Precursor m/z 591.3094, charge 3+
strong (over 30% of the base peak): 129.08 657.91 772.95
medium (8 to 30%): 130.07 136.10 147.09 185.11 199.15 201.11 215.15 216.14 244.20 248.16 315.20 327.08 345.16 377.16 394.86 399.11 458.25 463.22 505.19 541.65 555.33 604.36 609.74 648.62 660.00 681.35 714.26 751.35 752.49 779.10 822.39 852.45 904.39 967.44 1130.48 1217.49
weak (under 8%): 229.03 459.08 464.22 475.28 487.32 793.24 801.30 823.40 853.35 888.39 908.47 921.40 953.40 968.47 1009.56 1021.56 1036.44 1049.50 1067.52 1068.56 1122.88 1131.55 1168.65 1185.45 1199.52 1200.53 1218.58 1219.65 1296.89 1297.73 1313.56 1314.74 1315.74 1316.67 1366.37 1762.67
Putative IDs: {"SKEIPSYDTFVKETK": 0.99}
Modified residues: none | Chemical formula: C80H126N18O27 | Bond coverage: 13 of 14 | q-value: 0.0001 | Observed mass: 1770.906 Da
Ion assignments:
y1	147.09
y2	248.16
y3	377.16
y4	505.19
y5	604.36
y6	751.35
y7	852.45
y8	967.44
y9	1130.48
y10	1217.49
y10^2	609.74
y11	1314.74
y11^2	657.91
y12^2	714.26
y13^2	779.10
b2	216.14
b3	345.16
b4	458.25
b5	555.33
b9	1021.56
b10	1168.65
y1-H2O	129.08
y4-H2O	487.32
y8-H2O^2	475.28
y10-H2O	1199.52
b2-NH3	199.15
b3-H2O	327.08
immonium Y	136.10
b4+i	459.08
y6+i	752.49
y7+i	853.35
y8+i	968.47
y9+i	1131.55
y10-H2O+i	1200.53
y10+i	1218.58
y11+i	1315.74

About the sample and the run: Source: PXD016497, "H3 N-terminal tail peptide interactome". Derived from Xenopus laevis. Recorded for this sample: material: egg extract; extract: biotinylated H3.3 N-terminal tail peptide pull-down, streptavidin beads. Proteins were digested with trypsin. Acquired on Orbitrap Fusion with HCD. Expect fragment mass errors of up to 0.5 m/z.